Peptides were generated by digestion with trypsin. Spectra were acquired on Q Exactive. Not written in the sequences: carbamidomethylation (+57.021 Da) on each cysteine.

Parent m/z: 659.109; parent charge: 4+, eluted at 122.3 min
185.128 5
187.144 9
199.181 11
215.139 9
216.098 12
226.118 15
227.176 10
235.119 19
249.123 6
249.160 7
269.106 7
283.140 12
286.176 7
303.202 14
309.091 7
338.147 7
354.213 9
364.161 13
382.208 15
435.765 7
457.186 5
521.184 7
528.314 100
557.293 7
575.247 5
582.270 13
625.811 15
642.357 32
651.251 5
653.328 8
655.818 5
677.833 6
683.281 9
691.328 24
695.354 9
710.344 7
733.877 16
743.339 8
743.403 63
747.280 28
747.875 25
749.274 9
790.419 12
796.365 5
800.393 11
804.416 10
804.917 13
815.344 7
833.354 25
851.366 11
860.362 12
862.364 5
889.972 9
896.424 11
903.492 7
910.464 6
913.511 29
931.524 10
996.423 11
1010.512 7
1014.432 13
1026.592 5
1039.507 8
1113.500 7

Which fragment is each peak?
  303.202 y3+ +GVK
  528.314 y5+ +PQ
  642.357 y6+ +N
  743.403 y7+ +T
  913.511 y9+ +GI
  1026.592 y10+ +L
  185.128 b2+ +IA
  557.293 b5+ +KDE
  800.393 b7+ +GW
  625.811 b11++
  691.328 b12++ +M
  747.875 b13++ +L
  804.416 b14++ +I
  286.176 y3-NH3+
  187.144 IT-CO internal
  199.181 LI-CO internal
  215.139 IT internal
  216.098 TN internal
  226.118 PQ internal
  227.176 LI internal
  269.106 HM internal
  283.140 PQG internal
  338.147 AEH internal
  382.208 PQGV internal
  804.917 b14++ 13C

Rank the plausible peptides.
1. IAKDEGWLAEHMLILGITNPQGVK, probability 0.99

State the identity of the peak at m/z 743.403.
At m/z 743.403 the ion is y7+, which denotes the last 7 residues (TNPQGVK), charge 1+.